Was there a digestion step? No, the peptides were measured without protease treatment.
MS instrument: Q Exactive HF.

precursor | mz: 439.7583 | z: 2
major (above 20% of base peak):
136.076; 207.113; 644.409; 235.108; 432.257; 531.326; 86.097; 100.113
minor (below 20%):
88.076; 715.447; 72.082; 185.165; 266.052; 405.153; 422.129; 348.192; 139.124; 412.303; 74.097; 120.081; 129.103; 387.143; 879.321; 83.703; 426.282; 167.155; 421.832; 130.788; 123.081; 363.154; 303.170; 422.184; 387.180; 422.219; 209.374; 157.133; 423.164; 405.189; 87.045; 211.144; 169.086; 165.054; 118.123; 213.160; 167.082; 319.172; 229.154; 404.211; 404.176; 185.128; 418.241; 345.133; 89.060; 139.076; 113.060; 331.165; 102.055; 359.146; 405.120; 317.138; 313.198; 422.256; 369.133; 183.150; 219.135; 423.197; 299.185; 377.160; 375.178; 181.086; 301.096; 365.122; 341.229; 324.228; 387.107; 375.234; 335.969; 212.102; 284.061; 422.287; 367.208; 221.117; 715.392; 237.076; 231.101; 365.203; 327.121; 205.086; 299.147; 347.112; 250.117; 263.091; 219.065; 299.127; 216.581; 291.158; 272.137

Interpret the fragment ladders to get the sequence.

The precursor at m/z 439.7583 with charge 2+ has a neutral mass of 877.502 Da.

From the C-terminus, the y series, with water plus one proton (19.018) as its origin:
y2 219.135: +200.117 = a gap (could be L/I + S, or T + V, in either order)
y3 375.234: +156.099 = R
y4 432.257: +57.023 = G
y5 531.326: +99.069 = V
y6 644.409: +113.083 = L/I
y7 715.447: +71.038 = A
How far from the last y ion to MH+? 163.06 = Y

From the N-terminus, the b series, with one proton (1.007) as its origin:
b2 235.108: +234.101 = a gap (could be A + Y, or F + S, or H + P, in either order)
b3 348.192: +113.084 = L/I

Putting the steps together: YALVGR(200.117 Da). This is not a full sequence. Mass does not tell L from I, so L stands for either.

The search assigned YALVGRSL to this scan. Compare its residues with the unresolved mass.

The gap of 200.117 is SL, calculated 200.116.
Total: 877.502 Da calculated, 877.502 Da from the precursor.

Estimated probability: 0.99
Assigned peaks: 136.076 = immonium Y | 207.113 = a(2) | 644.409 = y(6) | 235.108 = b(2) | 432.257 = y(4) | 531.326 = y(5) | 86.097 = immonium L/I | 715.447 = y(7) | 72.082 = immonium V | 185.165 = int(LV-CO) | 348.192 = b(3) | 426.282 = int(LVGR) | 157.133 = int(AL-CO) | 213.160 = int(LV) | 185.128 = int(AL) | 313.198 = int(VGR) | 219.135 = y(2) | 375.234 = y(3) | 365.203 = b(7)-H2O 2+